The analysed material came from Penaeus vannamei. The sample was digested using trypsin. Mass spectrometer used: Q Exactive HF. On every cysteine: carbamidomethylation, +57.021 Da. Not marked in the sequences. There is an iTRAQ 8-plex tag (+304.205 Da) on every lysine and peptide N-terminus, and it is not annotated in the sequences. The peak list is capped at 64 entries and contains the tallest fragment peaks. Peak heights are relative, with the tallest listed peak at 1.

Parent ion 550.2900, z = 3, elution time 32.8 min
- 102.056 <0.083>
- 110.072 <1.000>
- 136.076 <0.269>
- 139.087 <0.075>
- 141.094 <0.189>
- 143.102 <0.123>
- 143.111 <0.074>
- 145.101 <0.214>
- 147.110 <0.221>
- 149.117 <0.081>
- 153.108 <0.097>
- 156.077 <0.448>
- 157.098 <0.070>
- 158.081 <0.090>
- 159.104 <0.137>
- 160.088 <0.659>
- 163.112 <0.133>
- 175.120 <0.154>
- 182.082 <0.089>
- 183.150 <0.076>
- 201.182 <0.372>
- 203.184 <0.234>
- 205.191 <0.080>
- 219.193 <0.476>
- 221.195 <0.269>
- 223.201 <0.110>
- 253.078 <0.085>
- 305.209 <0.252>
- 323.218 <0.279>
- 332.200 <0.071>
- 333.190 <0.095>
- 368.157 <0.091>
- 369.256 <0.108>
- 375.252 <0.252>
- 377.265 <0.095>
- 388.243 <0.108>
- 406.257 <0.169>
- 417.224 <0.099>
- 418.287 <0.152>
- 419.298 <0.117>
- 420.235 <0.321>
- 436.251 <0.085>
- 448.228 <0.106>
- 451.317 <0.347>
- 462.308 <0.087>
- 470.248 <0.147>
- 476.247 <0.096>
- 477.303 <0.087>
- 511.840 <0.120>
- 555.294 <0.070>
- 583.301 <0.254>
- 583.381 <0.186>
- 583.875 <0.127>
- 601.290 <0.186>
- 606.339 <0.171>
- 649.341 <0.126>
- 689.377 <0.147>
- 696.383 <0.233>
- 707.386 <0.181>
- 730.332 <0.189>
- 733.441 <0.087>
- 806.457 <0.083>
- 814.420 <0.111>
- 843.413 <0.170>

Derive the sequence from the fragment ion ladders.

The precursor at m/z 550.2900, charge 3+, has a neutral mass of 1647.848 Da.

The y-ion series, read from the C-terminus, with a start of 19.018 (water plus a proton):
y1 175.120: +156.102 = R
y3 333.190: +158.070 = possibly A + S, or G + T
y4 470.248: +137.058 = H
y5 601.290: +131.042 = M
y6 730.332: +129.042 = E
y7 843.413: +113.081 = L/I
Step from the final y ion to the whole peptide (MH+): 805.44 = a gap that this step does not resolve

From the N-terminus, the b series, with one proton (1.007) as its origin:
b1 406.257: +405.250 = T with the terminal +304.21
b2 477.303: +71.046 = A
b3 606.339: +129.036 = E
b4 707.386: +101.047 = T
b5 806.457: +99.071 = V

Putting the steps together: TAETVLEMH(158.070 Da)R. This is not a full sequence. Mass does not tell L from I, so L stands for either.

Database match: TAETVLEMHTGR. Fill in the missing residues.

158.070: TG, 158.069 by calculation
Whole peptide: calculated 1647.856 Da, measured 1647.848.

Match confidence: 0.99
Annotated peaks:
m/z 175.120: y1
m/z 333.190: y3
m/z 470.248: y4
m/z 601.290: y5
m/z 730.332: y6
m/z 843.413: y7
m/z 406.257: b1
m/z 477.303: b2
m/z 606.339: b3
m/z 707.386: b4
m/z 806.457: b5
m/z 689.377: b4-H2O
m/z 102.056: imm. E
m/z 110.072: imm. H